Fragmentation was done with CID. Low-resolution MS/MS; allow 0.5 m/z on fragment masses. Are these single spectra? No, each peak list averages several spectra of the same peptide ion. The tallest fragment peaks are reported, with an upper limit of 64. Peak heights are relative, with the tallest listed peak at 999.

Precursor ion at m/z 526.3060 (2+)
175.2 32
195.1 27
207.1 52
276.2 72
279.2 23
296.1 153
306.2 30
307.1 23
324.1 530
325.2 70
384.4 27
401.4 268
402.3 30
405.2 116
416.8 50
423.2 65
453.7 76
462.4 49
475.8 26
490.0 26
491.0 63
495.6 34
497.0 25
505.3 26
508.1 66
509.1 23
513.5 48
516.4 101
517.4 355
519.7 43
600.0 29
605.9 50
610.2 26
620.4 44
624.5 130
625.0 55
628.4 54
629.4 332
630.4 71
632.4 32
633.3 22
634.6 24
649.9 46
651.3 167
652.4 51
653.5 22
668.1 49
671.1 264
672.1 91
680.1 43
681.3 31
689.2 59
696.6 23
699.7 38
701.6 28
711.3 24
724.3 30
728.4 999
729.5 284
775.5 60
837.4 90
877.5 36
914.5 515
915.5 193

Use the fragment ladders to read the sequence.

Neutral mass 1050.597 Da (precursor m/z 526.3060, 2+).

The y-ion series, read from the C-terminus, with a start of 19.018 (water plus a proton):
y1 175.2: +156.2 = R
y3 401.4: +226.2 = a gap that may be E + P, or L/I + L/I (this step gives no order)
y4 516.4: +115.0 = D
y5 629.4: +113.0 = L/I
y6 728.4: +99.0 = V
y7 914.5: +186.1 = W
Last y -> MH+ (whole peptide): 137.1 = H

b ladder from the N-terminus, baseline proton = 1.007:
b2 324.1: +323.1 = a gap that may be H + W (this step gives no order)
b3 423.2: +99.1 = V
b5 651.3: +228.1 = a gap that may be D + L/I, or E + V, or M + P, or N + N (this step gives no order)
b7 877.5: +226.2 = a gap that may be E + P, or L/I + L/I (this step gives no order)
Whole peptide (MH+, less water) minus the last b ion: 156.1 = R

Combined: HWVLD[226.2 Da]R. These steps give only the mass of each gap. L is written for L/I.

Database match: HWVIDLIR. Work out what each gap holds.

226.2 = LI (calculated 226.168)
Calculated mass 1050.597 Da; observed 1050.597 Da.

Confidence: 99%
Fragment matches: 175.2 (y1), 296.1 (a2), 324.1 (b2), 401.4 (y3), 402.3 (y3 isotope), 405.2 (b3-H2O), 423.2 (b3), 516.4 (y4), 517.4 (parent-H2O 2+), 629.4 (y5), 630.4 (y5 isotope), 651.3 (b5), 652.4 (b5 isotope), 728.4 (y6), 729.5 (y6 isotope), 877.5 (b7), 914.5 (y7), 915.5 (y7 isotope)